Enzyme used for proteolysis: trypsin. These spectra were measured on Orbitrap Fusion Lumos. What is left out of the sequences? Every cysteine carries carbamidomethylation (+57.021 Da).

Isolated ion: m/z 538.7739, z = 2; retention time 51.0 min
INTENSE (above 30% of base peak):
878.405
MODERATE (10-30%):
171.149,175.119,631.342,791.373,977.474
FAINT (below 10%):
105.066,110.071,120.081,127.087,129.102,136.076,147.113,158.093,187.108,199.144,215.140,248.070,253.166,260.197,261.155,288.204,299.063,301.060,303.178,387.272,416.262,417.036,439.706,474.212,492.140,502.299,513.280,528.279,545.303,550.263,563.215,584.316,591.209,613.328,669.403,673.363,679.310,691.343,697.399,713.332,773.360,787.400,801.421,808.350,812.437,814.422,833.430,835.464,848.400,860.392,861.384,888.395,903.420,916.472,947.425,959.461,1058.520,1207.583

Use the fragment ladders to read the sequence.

Precursor: m/z 538.7739; charge: 2+; neutral mass: 1075.533 Da.

y series (read from the C-terminus; start 19.018, water plus a proton):
y1 175.119: +156.101 = R
y2 288.204: +113.085 = L/I
y3 387.272: +99.068 = V
y4 502.299: +115.027 = D
y5 631.342: +129.043 = E
y6 791.373: +160.031 = C(+57.02)
y7 878.405: +87.032 = S
y8 977.474: +99.069 = V
Beyond the last y ion, up to the whole peptide (MH+): 99.07 = V

This spectrum was matched to VVSCEDVLR, which has a computed mass of 1075.533 Da. Telling L from I takes more than these masses.

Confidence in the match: 99%
Peak labels: 158.09 = y1-NH3; 171.15 = a2; 175.12 = y1; 187.11 = internal-VS; 199.14 = b2; 248.07 = internal-SC; 288.20 = y2; 387.27 = y3; 439.71 = y7^2; 492.14 = internal-SCED; 502.30 = y4; 613.33 = y5-H2O; 631.34 = y5; 773.36 = y6-H2O; 791.37 = y6; 860.39 = y7-H2O; 861.38 = y7-NH3; 878.41 = y7; 959.46 = y8-H2O; 977.47 = y8